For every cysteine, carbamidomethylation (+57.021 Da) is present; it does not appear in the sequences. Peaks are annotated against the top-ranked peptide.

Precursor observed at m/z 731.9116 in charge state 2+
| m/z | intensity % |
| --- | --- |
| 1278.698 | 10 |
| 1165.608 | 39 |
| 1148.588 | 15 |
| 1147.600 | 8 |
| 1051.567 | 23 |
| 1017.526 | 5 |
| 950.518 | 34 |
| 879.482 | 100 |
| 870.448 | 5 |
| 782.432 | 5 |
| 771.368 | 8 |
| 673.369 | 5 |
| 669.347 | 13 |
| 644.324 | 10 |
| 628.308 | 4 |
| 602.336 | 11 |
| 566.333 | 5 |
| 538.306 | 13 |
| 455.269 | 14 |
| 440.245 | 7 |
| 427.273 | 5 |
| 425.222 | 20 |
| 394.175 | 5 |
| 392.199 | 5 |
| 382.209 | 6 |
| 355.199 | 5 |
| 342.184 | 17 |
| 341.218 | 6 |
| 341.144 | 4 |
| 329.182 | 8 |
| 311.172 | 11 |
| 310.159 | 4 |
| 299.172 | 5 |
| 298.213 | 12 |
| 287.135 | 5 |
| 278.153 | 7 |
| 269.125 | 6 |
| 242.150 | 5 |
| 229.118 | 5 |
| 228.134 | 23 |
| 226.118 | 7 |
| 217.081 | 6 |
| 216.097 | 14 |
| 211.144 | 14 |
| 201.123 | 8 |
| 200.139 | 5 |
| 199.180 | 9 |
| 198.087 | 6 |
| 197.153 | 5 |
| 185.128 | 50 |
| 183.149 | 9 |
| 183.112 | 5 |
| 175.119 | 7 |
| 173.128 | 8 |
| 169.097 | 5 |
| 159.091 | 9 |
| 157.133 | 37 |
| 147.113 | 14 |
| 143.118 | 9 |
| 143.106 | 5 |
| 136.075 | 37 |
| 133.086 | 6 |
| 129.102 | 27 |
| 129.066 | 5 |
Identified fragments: y1 147.113 | y2 278.153 | y3 425.222 | y4 538.306 | y5 669.347 | y6 782.432 | y7 879.482 | y7 2+ 440.245 | y8 950.518 | y9 1051.567 | y10 1165.608 | y11 1278.698 | b2 185.128 | b3 298.213 | y1-H2O 129.102 | y10-H2O 1147.600 | y10-NH3 1148.588 | b6-H2O 566.333 | a2 157.133 | int AP 169.097 | int PL-CO 183.149 | int NT-H2O 198.087 | int IN-CO 200.139 | int PL 211.144 | int NT 216.097 | int IN 228.134 | int NTA-H2O 269.125 | int NTA 287.135 | int INT-H2O 311.172 | int INT 329.182 | int LIN 341.218 | int PLM 342.184 | int MIF 392.199 | int PLMI 455.269 | int PLMIF 602.336
Putative peptide: ALINTAPLMIFMK
Match confidence: 99%
Mods: none
Elemental formula: C68H115N15O16S2
Calculated monoisotopic mass: 1461.8088 Da
Mass error: -0.1 ppm
Explained intensity: 74%
Organism: Drosophila melanogaster
Measured neutral mass: 1461.809 Da
Residues the ladder does not order: A1-L2

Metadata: The material is from Drosophila melanogaster. Sample details: material: ovary; genotype: transgenic Zucchini-TurboID; treatment: bait: Zucchini-TurboID; extract: streptavidin-enriched biotinylated peptides. Protein digestion was performed with trypsin. Recorded with HCD fragmentation (instrument: Orbitrap Eclipse).